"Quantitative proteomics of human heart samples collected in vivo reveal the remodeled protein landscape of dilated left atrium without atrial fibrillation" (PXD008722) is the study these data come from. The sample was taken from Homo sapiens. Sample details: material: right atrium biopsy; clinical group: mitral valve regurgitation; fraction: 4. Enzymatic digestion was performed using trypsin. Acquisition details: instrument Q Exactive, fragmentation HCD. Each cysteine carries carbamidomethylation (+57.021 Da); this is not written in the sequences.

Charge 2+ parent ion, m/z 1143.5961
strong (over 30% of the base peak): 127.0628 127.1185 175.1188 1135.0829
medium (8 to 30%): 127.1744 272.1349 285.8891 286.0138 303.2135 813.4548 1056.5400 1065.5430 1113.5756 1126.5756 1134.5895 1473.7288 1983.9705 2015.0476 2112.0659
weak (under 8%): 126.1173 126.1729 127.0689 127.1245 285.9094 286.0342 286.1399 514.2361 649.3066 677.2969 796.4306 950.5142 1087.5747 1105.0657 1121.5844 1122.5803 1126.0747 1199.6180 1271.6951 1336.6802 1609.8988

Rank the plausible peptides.
RDQNYPGAIAIHHPNVAEKR (99%)

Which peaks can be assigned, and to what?
* 175.1188 = y1
* 272.1349 = b2
* 303.2135 = y2
* 514.2361 = b4
* 649.3066 = a5
* 677.2969 = b5
* 796.4306 = y7-NH3
* 813.4548 = y7
* 950.5142 = y8
* 1056.5400 = b19^2
* 1065.5430 = y19^2
* 1087.5747 = y9
* 1134.5895 = precursor-H2O^2
* 1135.0829 = precursor-NH3^2
* 1199.6180 = b11
* 1271.6951 = y11
* 1336.6802 = b12
* 1473.7288 = b13
* 1609.8988 = y15
* 1983.9705 = b18
* 2015.0476 = y18
* 2112.0659 = b19

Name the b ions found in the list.
b2, b4, b5, b11, b12, b13, b18 and b19.

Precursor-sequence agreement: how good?
That is an error of 0.0 ppm, since the calculated m/z is 1143.5961.